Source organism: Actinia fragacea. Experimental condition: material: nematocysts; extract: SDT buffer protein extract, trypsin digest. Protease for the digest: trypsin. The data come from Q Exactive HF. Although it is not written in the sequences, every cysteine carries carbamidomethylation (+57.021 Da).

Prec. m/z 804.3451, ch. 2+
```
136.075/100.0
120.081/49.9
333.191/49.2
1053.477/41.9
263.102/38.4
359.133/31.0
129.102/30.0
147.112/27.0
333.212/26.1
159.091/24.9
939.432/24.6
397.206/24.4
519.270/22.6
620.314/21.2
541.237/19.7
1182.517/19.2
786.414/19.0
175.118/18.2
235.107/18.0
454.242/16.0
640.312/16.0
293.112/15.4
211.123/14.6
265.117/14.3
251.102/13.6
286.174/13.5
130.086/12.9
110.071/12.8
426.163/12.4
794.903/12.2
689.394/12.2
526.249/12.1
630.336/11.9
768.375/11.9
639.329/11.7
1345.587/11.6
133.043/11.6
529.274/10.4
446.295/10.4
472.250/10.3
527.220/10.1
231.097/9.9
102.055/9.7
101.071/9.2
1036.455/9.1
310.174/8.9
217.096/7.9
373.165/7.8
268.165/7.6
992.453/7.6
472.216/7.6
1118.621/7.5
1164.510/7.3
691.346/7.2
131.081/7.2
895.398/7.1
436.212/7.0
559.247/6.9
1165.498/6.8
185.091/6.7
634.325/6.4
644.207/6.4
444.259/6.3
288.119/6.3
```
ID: FDYENGNELESYK - 99%
Modified residues: none; Molecular formula: C71H98N16O27; Theoretical neutral mass: 1606.6787 Da; Backbone bonds with an ion: 10 of 12; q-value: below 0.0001; Source protein: Serine-threonine kinase receptor-associated protein (LOC116289445, A0A6P8H9N1); Protein positions: 250-262; Residues whose order the peaks leave open: F1-D2, G6-N7
Matched peaks: y1 at 147.112, y2 at 310.174, y3 at 397.206, y4 at 526.249, y5 at 639.329, y6 at 768.375, y8 at 939.432, y9 at 1053.477, y10 at 1182.517, y11 at 1345.587, b2 at 263.102, b3 at 426.163, y1-H2O at 129.102, y1-NH3 at 130.086, y9-NH3 at 1036.455, y10-H2O at 1164.510, y10-NH3 at 1165.498, a2 at 235.107, int SY at 251.102, int YE-CO at 265.117, int YE at 293.112, immonium E at 102.055, immonium F at 120.081, immonium Y at 136.075